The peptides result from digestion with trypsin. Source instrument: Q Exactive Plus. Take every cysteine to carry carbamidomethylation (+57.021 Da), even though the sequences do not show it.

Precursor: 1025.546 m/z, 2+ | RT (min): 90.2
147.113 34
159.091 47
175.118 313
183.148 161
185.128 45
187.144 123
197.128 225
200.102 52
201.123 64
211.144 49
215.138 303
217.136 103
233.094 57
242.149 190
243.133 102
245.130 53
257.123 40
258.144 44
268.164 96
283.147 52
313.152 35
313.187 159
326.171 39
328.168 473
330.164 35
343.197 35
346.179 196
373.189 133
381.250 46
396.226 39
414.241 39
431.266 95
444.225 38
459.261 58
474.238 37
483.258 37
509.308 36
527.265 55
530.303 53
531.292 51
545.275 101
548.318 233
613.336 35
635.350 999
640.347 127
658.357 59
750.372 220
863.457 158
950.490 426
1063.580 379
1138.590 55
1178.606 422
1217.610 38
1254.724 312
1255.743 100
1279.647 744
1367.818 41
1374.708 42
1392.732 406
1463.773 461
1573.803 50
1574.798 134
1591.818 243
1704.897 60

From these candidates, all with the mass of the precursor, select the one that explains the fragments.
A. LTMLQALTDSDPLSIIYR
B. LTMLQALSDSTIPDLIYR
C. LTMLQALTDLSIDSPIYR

LTMLQALTDLSIDSPIYR, listed as C. The number of matched b and y ions is 12 for A, 10 for B and 17 for C.

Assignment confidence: secure
Ions assigned: 635.350 is y5, 1279.647 is y11, 328.168 is b3-H2O, 1463.773 is y13, 950.490 is y8, 1178.606 is y10, 1392.732 is y12, 1063.580 is y9, 175.118 is y1, 215.138 is b2, 1591.818 is y14, 548.318 is y4, 197.128 is b2-H2O, 750.372 is y6, 346.179 is b3, 242.149 is internal-LQ, 183.148 is internal-PI-CO, 313.187 is internal-LQA, 863.457 is y7, 1574.798 is y14-NH3, 373.189 is internal-MLQ, 640.347 is b6-H2O, 187.144 is a2, 217.136 is internal-ML-CO, 431.266 is a4, 201.123 is internal-LS, 1704.897 is y15, 658.357 is b6, 459.261 is b4, 233.094 is internal-TM, 245.130 is internal-ML, 530.303 is y4-H2O, 200.102 is internal-QA, 531.292 is y4-NH3, 1573.803 is y14-H2O, 211.144 is internal-PI, 185.128 is internal-AL, 444.225 is internal-MLQA, 474.238 is internal-TMLQ, 330.164 is internal-LTD